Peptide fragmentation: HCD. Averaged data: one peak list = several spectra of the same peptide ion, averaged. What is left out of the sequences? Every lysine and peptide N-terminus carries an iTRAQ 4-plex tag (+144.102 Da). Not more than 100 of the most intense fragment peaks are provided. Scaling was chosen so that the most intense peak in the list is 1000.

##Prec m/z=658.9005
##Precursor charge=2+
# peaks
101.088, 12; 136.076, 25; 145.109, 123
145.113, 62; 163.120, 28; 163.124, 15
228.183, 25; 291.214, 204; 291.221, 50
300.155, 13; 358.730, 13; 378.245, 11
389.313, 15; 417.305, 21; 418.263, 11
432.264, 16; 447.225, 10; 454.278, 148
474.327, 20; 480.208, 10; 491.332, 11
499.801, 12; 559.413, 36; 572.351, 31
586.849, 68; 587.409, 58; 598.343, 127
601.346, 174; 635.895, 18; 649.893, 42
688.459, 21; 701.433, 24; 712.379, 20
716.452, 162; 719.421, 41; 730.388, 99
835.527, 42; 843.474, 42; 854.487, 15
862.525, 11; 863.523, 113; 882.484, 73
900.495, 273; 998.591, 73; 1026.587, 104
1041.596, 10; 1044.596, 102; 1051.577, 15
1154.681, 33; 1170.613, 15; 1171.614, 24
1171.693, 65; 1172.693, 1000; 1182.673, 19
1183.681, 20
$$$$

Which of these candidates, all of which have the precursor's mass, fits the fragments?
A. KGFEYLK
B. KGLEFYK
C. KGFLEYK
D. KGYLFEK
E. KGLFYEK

Option B, KGLEFYK. Matched b and y ions by option: 6 for A, 14 for B, 9 for C, 6 for D and 8 for E.

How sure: 0.99
Fragment annotation: 136.076 (Imm-Y), 145.109 (tag ion), 291.214 (y1), 300.155 (int GLE), 358.730 (b4++), 389.313 (a1), 417.305 (b1), 432.264 (b5++), 447.225 (int GLEF), 454.278 (y2), 474.327 (b2), 559.413 (a3), 587.409 (b3), 601.346 (y3), 649.893 (precursor-H2O++), 688.459 (a4), 712.379 (y4-H2O), 716.452 (b4), 730.388 (y4), 835.527 (a5), 843.474 (y5), 863.523 (b5), 882.484 (y6-H2O), 900.495 (y6), 998.591 (a6), 1026.587 (b6)